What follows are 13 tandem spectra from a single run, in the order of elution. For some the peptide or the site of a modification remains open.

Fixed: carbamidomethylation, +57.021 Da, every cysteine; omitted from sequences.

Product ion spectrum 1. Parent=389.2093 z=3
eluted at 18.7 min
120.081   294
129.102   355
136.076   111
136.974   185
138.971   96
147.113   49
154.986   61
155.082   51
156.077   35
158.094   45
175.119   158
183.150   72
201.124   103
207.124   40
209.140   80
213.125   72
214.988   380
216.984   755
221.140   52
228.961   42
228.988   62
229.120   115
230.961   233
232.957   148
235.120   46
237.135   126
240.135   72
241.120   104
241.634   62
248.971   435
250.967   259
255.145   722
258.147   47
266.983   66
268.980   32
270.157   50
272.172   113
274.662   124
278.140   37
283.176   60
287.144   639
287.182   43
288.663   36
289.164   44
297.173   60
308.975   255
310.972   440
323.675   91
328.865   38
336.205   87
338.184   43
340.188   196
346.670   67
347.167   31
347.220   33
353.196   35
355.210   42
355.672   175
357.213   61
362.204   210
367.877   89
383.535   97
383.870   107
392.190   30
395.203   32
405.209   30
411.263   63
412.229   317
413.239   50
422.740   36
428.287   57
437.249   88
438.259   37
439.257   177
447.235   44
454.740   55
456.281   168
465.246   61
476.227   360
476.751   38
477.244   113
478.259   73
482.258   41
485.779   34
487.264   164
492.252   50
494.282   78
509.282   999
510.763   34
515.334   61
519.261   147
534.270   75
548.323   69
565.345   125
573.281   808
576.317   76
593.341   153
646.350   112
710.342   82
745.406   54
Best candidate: KEVVHPGM(+15.99)PR
Certainty: 98%
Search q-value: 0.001
Fragment assignments: y1-NH3 (158.094), y1 (175.119), b2-H2O (240.135), b2-NH3 (241.120), y2-NH3 (255.145), b2 (258.147), y2 (272.172), y5²⁺ (287.144), b5-NH3²⁺ (288.663), b5²⁺ (297.173), y6-CH4SO²⁺ (323.675), internal-VVH (336.205), b3-NH3 (340.188), y6-NH3²⁺ (347.167), y3-CH4SO (355.210), y6²⁺ (355.672), b3 (357.213), parent-CH4SO³⁺ (367.877), parent-NH3³⁺ (383.535), parent-NH3³⁺ M+1 (383.870), y7²⁺ (405.209), y4-CH4SO (412.229), y8-CH4SO²⁺ (422.740), a4 (428.287), b4-NH3 (439.257), y8²⁺ (454.740), b4 (456.281), internal-EVVH (465.246), y4 (476.227), y9-CH4SO²⁺ (487.264), y5-CH4SO (509.282), y9²⁺ (519.261), a5 (565.345), y5 (573.281), b5-NH3 (576.317), b5 (593.341), y6 (710.342), y7-CH4SO (745.406)

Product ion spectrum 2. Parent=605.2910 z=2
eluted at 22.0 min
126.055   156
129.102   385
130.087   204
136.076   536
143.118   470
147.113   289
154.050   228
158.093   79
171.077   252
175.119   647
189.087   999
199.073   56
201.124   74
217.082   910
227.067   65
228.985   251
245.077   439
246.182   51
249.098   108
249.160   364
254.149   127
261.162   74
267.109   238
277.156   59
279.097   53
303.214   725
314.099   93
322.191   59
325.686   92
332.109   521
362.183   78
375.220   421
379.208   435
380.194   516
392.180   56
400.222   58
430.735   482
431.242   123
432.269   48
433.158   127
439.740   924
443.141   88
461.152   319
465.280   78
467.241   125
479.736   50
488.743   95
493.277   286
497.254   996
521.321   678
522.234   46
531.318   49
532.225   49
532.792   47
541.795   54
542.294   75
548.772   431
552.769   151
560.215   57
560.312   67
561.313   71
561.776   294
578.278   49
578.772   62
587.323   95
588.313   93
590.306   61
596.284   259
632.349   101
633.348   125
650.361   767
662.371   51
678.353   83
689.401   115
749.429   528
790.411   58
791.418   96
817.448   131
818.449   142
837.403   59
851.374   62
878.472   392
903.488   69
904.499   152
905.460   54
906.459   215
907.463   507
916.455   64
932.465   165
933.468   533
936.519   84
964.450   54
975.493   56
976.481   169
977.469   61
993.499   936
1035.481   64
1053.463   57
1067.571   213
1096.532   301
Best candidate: SEDEVEK(+14.02)GFR
Certainty: 90%
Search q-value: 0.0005
Fragment assignments: y1-NH3 (158.093), y1 (175.119), a2 (189.087), b2-H2O (199.073), b2 (217.082), internal-ED-H2O (227.067), internal-ED (245.077), b3-H2O (314.099), y2 (322.191), y5²⁺ (325.686), b3 (332.109), y3-NH3 (362.183), y6²⁺ (375.220), y3 (379.208), y7-H2O²⁺ (430.735), a4 (433.158), y7²⁺ (439.740), b4-H2O (443.141), b4 (461.152), y8-NH3²⁺ (488.743), y8²⁺ (497.254), y4 (521.321), a5 (532.225), y9-H2O²⁺ (552.769), b5 (560.215), y9²⁺ (561.776), parent-H2O²⁺ (596.284), y5-H2O (632.349), y5 (650.361), y6 (749.429), y7 (878.472), y8-H2O (975.493), y8-NH3 (976.481), y8 (993.499)

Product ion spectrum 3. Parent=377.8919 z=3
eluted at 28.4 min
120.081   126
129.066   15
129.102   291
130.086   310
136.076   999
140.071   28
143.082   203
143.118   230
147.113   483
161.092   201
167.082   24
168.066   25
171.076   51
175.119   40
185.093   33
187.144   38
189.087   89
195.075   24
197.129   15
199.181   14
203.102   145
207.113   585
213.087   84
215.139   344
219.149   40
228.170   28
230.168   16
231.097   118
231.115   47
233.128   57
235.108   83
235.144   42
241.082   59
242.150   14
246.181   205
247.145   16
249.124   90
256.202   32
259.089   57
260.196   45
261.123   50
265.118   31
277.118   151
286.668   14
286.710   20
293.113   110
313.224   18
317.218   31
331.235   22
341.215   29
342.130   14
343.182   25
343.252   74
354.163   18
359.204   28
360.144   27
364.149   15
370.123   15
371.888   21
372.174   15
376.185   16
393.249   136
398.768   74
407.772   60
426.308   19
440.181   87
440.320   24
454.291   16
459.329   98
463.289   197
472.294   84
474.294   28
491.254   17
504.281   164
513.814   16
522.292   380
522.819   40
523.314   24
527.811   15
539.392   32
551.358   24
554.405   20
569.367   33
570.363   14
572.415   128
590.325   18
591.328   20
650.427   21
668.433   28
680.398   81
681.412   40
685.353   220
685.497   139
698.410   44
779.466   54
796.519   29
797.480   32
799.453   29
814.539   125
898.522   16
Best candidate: STEELIK(+14.02)AVK
Certainty: 85%
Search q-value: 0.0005
Fragment assignments: y1-H2O (129.102), y1-NH3 (130.086), y1 (147.113), a2 (161.092), b2-H2O (171.076), b2 (189.087), y2-H2O (228.170), y4²⁺ (230.168), y2 (246.181), y5²⁺ (286.710), internal-K(+14.02)AV (313.224), y3 (317.218), y6²⁺ (343.252), internal-EEL-H2O (354.163), parent-H2O³⁺ (371.888), internal-EEL (372.174), y7-H2O²⁺ (398.768), y7²⁺ (407.772), internal-IK(+14.02)AV (426.308), internal-LIK(+14.02)A (440.320), y4 (459.329), y8-H2O²⁺ (463.289), y8²⁺ (472.294), y9-H2O²⁺ (513.814), y9²⁺ (522.819), y5 (572.415), y6 (685.497), y7 (814.539)

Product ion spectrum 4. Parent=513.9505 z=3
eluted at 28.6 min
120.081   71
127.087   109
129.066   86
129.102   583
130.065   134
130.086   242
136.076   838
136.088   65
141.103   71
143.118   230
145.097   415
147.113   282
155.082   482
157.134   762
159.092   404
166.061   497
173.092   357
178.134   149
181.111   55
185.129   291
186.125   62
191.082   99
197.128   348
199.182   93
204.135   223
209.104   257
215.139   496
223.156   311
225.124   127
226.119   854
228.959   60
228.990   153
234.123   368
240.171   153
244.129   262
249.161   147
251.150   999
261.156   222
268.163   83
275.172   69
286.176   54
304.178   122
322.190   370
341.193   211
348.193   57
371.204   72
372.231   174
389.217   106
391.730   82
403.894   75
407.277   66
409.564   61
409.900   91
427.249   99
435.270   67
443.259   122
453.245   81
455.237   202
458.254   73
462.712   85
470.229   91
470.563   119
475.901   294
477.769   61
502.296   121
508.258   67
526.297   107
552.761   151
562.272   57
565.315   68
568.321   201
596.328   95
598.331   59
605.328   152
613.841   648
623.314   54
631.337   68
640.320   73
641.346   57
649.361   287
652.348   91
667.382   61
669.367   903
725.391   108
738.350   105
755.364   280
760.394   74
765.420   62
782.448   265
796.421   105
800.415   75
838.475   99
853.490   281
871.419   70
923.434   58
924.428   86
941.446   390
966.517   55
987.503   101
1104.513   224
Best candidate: ELAPK(+14.02)VQEEIQNK
Certainty: 90%
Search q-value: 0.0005
Fragment assignments: y1-H2O (129.102), y1-NH3 (130.086), y1 (147.113), a2 (215.139), b2-H2O (225.124), y2-NH3 (244.129), y2 (261.156), b5-H2O²⁺ (268.163), a3 (286.176), y3-H2O (371.204), y3 (389.217), y10³⁺ (409.564), y10³⁺ M+1 (409.900), y4 (502.296), y9²⁺ (565.315), y10-NH3²⁺ (605.328), y10²⁺ (613.841), y5 (631.337), y11²⁺ (649.361), y6 (760.394), y7-NH3 (871.419), y8 (987.503)

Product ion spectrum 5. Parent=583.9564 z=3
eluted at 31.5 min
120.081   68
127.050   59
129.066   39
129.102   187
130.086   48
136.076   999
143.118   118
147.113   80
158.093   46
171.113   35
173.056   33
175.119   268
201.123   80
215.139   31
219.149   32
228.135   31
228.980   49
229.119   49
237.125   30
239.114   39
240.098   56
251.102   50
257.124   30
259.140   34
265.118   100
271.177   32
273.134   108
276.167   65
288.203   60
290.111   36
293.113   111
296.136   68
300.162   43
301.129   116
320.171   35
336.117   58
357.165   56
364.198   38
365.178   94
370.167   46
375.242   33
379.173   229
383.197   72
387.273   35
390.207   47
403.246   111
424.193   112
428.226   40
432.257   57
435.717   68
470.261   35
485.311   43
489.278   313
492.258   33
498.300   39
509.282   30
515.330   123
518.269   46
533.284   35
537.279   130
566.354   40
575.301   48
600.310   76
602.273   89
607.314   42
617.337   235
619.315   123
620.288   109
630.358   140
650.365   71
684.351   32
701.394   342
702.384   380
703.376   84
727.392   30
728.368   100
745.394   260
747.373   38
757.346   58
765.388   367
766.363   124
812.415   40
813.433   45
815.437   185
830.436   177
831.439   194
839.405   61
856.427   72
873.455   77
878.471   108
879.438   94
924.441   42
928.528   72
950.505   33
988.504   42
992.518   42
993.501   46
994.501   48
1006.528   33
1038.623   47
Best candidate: HYAFTHLIM(+15.99)TQGASR isolated at M+1
Certainty: 99%
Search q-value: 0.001
Fragment assignments: immonium F (120.081), immonium Y (136.076), y1-NH3 (158.093), y1 (175.119), internal-QGA (257.124), a2 (273.134), b2 (301.129), b6-H2O²⁺ (370.167), b6²⁺ (379.173), y4 (390.207), b7²⁺ (435.717), b8²⁺ (492.258), y5 (518.269), b5-H2O (602.273), y6 (619.315), b5 (620.288), b6 (757.346), y7 (766.363), y8-CH4SO (815.437), y8 (879.438), y9-CH4SO (928.528), y9 (992.518)

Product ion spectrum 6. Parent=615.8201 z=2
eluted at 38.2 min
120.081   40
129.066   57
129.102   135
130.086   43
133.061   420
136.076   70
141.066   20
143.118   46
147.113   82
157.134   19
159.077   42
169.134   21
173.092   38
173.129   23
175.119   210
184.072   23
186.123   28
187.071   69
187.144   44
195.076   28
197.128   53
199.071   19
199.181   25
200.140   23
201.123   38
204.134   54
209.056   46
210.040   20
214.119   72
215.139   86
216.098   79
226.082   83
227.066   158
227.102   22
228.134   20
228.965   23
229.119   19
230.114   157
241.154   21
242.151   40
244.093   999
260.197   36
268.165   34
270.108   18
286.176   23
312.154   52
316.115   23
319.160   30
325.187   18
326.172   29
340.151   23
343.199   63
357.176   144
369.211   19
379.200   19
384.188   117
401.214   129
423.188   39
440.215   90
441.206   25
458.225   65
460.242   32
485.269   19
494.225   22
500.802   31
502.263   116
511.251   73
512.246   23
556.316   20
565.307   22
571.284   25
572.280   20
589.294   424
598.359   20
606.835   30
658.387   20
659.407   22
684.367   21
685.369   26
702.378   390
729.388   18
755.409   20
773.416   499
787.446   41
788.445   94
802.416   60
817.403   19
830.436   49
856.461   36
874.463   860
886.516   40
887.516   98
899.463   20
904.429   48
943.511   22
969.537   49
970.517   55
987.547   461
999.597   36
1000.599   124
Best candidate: DQLTALSTPER
Certainty: 99%
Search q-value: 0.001
Fragment assignments: internal-TA (173.092), internal-LS-CO (173.129), y1 (175.119), internal-LT-CO (187.144), internal-LT-H2O (197.128), internal-LS (201.123), internal-LT (215.139), a2 (216.098), b2-H2O (226.082), b2-NH3 (227.066), internal-PE (227.102), internal-QL (242.151), b2 (244.093), internal-LTA-H2O (268.165), internal-LTA (286.176), internal-QLT-H2O (325.187), b3-NH3 (340.151), internal-QLT (343.199), b3 (357.176), y3-NH3 (384.188), y3 (401.214), b4-H2O (440.215), b4 (458.225), y9-H2O²⁺ (485.269), y4 (502.263), b5-H2O (511.251), y5-H2O (571.284), y5 (589.294), y6-H2O (684.367), y6 (702.378), y7-H2O (755.409), y7 (773.416), y8-H2O (856.461), y8 (874.463), y9-H2O (969.537), y9-NH3 (970.517), y9 (987.547)

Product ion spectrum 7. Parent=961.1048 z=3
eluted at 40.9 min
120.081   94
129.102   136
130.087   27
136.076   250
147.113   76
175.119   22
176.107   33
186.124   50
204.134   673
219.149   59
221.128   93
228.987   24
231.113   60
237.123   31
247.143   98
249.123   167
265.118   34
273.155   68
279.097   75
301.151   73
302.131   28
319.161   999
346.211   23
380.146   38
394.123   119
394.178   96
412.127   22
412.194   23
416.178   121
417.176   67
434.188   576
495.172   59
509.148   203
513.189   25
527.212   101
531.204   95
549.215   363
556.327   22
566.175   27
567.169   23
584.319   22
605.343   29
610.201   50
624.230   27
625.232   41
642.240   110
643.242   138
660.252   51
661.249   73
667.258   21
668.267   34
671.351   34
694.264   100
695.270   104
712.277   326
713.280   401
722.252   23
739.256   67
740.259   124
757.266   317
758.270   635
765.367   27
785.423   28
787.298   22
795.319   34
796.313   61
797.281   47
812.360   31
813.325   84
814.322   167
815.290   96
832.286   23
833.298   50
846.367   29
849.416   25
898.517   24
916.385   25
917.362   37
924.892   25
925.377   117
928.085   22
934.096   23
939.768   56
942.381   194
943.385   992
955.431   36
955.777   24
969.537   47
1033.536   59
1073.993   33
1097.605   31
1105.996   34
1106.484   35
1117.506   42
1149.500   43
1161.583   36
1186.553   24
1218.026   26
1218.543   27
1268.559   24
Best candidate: not identified

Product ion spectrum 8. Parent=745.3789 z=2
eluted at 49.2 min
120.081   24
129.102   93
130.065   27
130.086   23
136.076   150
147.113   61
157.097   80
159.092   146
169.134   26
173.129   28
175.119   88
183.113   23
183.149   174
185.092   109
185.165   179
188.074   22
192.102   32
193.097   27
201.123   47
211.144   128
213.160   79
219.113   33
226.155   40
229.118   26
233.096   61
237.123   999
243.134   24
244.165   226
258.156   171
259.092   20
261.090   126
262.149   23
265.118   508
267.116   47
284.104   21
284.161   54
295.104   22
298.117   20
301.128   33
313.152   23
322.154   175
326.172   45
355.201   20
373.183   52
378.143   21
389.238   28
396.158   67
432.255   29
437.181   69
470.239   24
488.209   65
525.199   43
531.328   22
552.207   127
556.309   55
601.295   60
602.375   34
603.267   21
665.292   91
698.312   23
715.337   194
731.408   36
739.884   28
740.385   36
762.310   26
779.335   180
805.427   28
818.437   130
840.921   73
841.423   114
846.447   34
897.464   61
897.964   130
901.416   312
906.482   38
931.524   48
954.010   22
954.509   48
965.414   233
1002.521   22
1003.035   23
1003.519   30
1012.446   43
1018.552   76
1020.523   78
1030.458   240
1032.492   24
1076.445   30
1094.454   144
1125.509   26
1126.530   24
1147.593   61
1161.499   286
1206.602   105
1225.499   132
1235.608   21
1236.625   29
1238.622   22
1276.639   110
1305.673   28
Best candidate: SPVWNTSESILEK
Certainty: 90%
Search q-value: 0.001
Fragment assignments: y1-H2O (129.102), y1-NH3 (130.086), y1 (147.113), a2 (157.097), immonium W (159.092), b2 (185.092), b3 (284.161), y3 (389.238), b4 (470.239), y7 (805.427), b8 (901.416), y8 (906.482), y9-H2O (1002.521), y9 (1020.523), y10 (1206.602), y11 (1305.673)

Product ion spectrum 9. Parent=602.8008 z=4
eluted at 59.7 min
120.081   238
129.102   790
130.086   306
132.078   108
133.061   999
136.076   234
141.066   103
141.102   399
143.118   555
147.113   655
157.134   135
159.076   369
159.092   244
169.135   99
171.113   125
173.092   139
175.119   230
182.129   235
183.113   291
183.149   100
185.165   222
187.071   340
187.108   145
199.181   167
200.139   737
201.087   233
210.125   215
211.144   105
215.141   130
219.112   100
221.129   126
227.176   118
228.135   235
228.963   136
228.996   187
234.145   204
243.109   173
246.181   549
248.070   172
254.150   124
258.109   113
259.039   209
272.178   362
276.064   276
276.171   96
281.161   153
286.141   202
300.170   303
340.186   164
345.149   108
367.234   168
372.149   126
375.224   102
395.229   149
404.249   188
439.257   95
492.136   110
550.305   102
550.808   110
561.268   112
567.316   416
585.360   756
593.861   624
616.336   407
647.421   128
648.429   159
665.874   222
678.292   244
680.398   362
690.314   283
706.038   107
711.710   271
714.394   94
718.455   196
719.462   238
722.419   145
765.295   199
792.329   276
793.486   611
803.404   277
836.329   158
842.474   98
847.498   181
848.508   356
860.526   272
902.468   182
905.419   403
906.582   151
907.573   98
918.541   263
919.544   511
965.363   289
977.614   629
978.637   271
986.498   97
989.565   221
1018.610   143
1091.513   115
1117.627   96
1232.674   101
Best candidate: DCSEK(+14.02)MAELVNQEFKPLEVK
Certainty: 80%
Other candidates: DCSE(+14.02)KMAELVNQEFKPLEVK, probability 10%
Positional isomers that this scan does not fully resolve.
Fragment assignments (first sequence): immonium F (120.081), y1-H2O (129.102), y1-NH3 (130.086), y1 (147.113), y2 (246.181), a2 (248.070), b2 (276.064), internal-PLE (340.186), internal-NQE (372.149), y3 (375.224), internal-PLEV (439.257), b4 (492.136), y9-H2O²⁺ (550.305), y9-NH3²⁺ (550.808), y5 (585.360), y10²⁺ (616.336), y11²⁺ (665.874), y18³⁺ (711.710), y12²⁺ (722.419), b6 (765.295), parent³⁺ (803.404), b7 (836.329), y7 (860.526), b8 (965.363), y8 (989.565), y9 (1117.627)

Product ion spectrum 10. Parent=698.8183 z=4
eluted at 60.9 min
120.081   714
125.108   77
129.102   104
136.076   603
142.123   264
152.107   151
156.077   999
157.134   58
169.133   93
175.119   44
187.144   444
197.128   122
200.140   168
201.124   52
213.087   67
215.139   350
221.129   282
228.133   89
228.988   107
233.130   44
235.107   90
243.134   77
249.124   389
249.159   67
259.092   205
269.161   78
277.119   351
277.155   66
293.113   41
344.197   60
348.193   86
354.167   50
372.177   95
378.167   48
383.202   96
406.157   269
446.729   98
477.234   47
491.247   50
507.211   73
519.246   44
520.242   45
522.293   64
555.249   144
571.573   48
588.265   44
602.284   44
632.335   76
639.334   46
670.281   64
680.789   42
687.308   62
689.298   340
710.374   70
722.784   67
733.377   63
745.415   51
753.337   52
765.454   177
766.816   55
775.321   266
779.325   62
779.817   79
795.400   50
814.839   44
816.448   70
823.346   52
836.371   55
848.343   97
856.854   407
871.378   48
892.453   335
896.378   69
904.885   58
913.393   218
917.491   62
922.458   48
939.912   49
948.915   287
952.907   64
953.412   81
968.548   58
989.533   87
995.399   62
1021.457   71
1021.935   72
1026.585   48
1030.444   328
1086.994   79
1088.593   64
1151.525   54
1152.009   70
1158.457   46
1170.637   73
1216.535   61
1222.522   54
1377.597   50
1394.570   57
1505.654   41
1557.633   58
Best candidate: none found

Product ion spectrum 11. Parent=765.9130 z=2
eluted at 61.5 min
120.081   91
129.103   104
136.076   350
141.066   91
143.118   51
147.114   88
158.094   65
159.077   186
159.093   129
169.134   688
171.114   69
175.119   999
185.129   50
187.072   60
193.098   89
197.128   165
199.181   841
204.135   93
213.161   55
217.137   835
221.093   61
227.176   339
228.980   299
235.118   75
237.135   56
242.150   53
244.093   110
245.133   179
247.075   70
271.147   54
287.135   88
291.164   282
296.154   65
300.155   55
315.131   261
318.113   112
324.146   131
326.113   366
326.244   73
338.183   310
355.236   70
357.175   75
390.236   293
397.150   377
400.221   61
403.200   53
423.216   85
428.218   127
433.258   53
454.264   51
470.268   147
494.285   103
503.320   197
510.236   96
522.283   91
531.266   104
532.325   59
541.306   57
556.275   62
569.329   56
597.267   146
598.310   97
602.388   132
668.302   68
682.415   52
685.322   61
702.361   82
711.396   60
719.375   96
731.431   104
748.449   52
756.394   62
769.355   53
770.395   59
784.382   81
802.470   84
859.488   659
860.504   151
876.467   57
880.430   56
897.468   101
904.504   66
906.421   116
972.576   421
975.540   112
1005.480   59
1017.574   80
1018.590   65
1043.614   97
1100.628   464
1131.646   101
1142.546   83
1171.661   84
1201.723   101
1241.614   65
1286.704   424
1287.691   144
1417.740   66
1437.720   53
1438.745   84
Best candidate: IMN(+0.98)AGALGAEVIVSGK
Certainty: 99%
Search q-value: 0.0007
Fragment assignments: y1-H2O (129.103), y1 (147.114), y2 (204.135), a2 (217.137), internal-GAL (242.150), internal-N(+0.98)AG (244.093), b2 (245.133), y3 (291.164), internal-AEV (300.155), internal-N(+0.98)AGA (315.131), internal-MN(+0.98)A (318.113), internal-GAEV (357.175), y4 (390.236), y5 (503.320), y6 (602.388), y7 (731.431), y8 (802.470), y9 (859.488), y10 (972.576), y11 (1043.614), y12 (1100.628), y13 (1171.661), y14 (1286.704), y15 (1417.740)

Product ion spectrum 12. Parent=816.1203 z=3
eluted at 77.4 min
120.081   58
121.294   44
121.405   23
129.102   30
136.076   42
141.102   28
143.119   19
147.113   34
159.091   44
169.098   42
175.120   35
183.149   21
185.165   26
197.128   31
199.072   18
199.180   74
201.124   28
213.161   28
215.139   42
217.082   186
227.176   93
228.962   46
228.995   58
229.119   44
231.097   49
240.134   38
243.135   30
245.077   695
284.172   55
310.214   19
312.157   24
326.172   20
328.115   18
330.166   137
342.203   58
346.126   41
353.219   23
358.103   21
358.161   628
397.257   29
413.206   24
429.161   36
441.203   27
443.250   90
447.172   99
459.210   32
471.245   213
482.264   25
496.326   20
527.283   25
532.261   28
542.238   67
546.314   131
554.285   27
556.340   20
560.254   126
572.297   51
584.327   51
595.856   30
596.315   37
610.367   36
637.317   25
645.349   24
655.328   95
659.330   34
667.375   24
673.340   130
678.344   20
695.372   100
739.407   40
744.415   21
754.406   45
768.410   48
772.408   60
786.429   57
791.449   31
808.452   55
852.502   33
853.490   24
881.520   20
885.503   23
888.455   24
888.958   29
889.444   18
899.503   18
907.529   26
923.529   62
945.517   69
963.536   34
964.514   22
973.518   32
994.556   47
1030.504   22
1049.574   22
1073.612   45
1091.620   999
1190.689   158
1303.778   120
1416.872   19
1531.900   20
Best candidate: DELLITETDILVPAALENVIHK
Certainty: 99%
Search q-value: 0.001
Fragment assignments: y1-H2O (129.102), internal-PA-CO (141.102), y1 (147.113), internal-PA (169.098), internal-LV-CO (185.165), internal-VP (197.128), internal-LL-CO (199.180), internal-DI-CO (201.124), internal-LV (213.161), internal-IT (215.139), a2 (217.082), internal-LL (227.176), internal-DI (229.119), internal-TE (231.097), internal-PAA (240.134), internal-EL (243.135), b2 (245.077), y2 (284.172), internal-LVP (310.214), internal-ETD-H2O (328.115), a3 (330.166), internal-DIL (342.203), internal-ETD (346.126), internal-PAAL (353.219), b3 (358.161), y3 (397.257), a4 (443.250), internal-TETD (447.172), internal-ETDI (459.210), b4 (471.245), internal-PAALE (482.264), y4 (496.326), y10²⁺ (546.314), b5 (584.327), y11²⁺ (595.856), y5 (610.367), b6-H2O (667.375), y6 (739.407), y15-NH3²⁺ (808.452), y7 (852.502), y8 (923.529), y9 (994.556), b9 (1030.504), y10-H2O (1073.612), y10 (1091.620), y11 (1190.689), y12 (1303.778), y13 (1416.872), y14 (1531.900)

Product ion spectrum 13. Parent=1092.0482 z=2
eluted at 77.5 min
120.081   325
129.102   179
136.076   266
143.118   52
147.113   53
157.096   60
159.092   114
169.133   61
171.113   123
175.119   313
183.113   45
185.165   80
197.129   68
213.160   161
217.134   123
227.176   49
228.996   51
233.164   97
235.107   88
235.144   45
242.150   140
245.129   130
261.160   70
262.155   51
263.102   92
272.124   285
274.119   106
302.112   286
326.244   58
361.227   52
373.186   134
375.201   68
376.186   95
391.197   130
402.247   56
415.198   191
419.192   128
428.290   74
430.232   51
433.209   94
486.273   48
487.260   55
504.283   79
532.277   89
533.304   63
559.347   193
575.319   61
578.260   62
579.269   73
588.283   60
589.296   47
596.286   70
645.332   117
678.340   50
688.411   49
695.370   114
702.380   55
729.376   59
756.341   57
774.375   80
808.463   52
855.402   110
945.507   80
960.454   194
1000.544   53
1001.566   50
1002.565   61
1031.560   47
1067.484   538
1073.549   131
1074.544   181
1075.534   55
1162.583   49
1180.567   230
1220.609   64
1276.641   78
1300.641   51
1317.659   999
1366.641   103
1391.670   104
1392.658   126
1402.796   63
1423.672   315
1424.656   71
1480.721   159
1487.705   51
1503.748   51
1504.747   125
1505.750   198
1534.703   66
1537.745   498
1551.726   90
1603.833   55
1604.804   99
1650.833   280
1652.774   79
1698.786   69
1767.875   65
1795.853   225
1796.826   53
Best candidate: AVDFILGYPFVWENENIR isolated at M+1
Certainty: 80%
Fragment assignments: immonium F (120.081), immonium Y (136.076), a2 (143.118), immonium W (159.092), b2 (171.113), y1 (175.119), internal-DFI (376.186), y3 (402.247), b4-H2O (415.198), b4 (433.209), y5 (645.332), y6 (774.375), y7 (960.454)

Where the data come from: Conditions of this sample: organism: Metallosphaera javensis; material: whole cells; treatment: none (host monoculture). Digest: trypsin. Setup: Orbitrap Exploris 480, HCD.